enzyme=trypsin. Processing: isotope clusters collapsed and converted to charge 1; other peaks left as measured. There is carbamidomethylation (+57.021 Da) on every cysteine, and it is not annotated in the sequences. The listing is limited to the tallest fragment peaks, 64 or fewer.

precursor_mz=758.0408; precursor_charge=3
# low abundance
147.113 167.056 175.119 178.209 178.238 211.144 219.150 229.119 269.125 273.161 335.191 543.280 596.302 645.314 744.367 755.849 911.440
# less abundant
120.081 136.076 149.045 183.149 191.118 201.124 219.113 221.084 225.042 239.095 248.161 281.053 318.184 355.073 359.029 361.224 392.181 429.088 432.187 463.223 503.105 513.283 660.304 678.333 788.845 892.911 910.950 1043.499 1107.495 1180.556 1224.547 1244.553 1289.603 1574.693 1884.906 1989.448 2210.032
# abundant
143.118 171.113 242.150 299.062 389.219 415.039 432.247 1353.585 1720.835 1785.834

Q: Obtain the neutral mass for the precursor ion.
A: First m/z − 1.00728, then × 3: 2271.101 Da.

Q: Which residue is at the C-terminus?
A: K, lysine.

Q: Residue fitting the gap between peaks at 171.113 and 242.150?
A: Here the gap is 71.037, a match for alanine (A) with its residue mass of 71.037.

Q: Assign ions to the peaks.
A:
147.11	y1+
248.16	y2+
335.19	y3+
432.25	y4+
1107.50	y10+
1244.55	y11+
1574.69	y14+
892.91	y16++
171.11	b2+
242.15	b3+
389.22	b4+
543.28	y5-H2O+
1043.50	y10-CH4SO+
1180.56	y11-CH4SO+
1720.84	y16-CH4SO+
143.12	a2+
361.22	a4+
318.18	VAF internal
678.33	PISGWH internal
120.08	imm. F

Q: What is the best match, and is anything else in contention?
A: {"AVAFVPISGWHGDNM[+15.9949]LEPSTK": "99%"}

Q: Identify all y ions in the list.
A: y1, y2, y3, y4, y10, y11, y14 and y16.

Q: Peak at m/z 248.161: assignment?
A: That peak, m/z 248.161, is y2+: the last 2 residues (TK), charge 1+.

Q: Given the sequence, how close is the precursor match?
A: Calculation gives m/z 758.0404, hence an error of +0.5 ppm.